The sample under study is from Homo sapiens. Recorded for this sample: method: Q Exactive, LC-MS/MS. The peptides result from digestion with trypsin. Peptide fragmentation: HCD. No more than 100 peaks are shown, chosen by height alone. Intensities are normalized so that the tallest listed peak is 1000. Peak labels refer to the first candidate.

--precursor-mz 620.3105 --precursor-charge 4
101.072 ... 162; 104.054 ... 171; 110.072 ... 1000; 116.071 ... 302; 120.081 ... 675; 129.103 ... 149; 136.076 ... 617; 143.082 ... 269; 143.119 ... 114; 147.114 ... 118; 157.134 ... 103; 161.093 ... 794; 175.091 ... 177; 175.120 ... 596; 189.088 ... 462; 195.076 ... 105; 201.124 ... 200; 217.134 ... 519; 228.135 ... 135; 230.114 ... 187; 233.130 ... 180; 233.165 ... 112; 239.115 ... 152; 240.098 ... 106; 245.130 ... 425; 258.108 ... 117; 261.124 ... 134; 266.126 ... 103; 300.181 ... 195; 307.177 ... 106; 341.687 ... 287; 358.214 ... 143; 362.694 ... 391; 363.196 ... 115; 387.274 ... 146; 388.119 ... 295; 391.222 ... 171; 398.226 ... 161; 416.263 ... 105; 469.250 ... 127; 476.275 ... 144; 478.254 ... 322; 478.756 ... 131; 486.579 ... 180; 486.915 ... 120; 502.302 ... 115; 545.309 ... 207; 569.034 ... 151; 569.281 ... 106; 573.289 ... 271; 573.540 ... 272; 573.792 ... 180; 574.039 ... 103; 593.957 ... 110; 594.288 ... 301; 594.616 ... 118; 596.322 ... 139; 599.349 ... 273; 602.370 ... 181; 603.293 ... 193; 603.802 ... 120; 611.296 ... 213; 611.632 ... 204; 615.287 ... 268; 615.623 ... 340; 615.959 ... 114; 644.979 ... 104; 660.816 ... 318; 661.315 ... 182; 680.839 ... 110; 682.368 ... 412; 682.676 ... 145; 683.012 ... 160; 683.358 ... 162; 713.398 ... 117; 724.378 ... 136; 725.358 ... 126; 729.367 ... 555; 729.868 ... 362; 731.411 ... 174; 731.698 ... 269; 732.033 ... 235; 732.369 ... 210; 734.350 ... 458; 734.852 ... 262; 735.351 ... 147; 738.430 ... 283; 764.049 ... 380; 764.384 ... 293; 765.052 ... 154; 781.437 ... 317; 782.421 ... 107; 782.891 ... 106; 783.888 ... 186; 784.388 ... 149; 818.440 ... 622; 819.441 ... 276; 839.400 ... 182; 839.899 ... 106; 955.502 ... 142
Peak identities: y1 (175.120) | y3 (387.274) | y5 (602.370) | y6 (731.411) | y7 (818.440) | y8 (955.502) | y8^2 (478.254) | y11^2 (660.816) | y12^2 (734.350) | y13^2 (783.888) | y15^3 (611.296) | y16^3 (644.979) | y17^3 (682.676) | y18^3 (731.698) | y19^3 (764.049) | y19^4 (573.289) | b2 (189.088) | b12^2 (680.839) | y6-H2O (713.398) | y8-H2O^2 (469.250) | y14-NH3^2 (839.400) | a2 (161.093) | int(PF-CO) (217.134) | int(QV) (228.135) | int(TH) (239.115) | int(PF) (245.130) | int(HQ) (266.126) | int(PFL) (358.214) | int(PFLTH) (596.322) | int(PFLTHQ) (724.378) | imm. Q (101.072) | imm. H (110.072) | imm. F (120.081) | imm. Y (136.076) | y8^2 isotope (478.756) | y19^4 isotope (573.540) | y19^4 2nd isotope (573.792) | y19^4 3rd isotope (574.039) | y15^3 isotope (611.632) | y11^2 isotope (661.315) | y17^3 isotope (683.012) | y18^3 isotope (732.033) | y18^3 2nd isotope (732.369) | y12^2 isotope (734.852) | y12^2 2nd isotope (735.351) | y19^3 isotope (764.384) | y13^2 isotope (784.388) | y7 isotope (819.441) | y14-NH3^2 isotope (839.899)
Best candidate: TSPFLTHQVFN[Deamidated]SYHSETNIVR (high, 99%)
Mods: deamidation on N11 | Matched intensity: 58% | Bonds covered: 15 of 20 | Source protein: Glycine dehydrogenase (decarboxylating), mitochondrial (GLDC, P23378) | Residues: 516-536 | Neutral mass: 2477.213 Da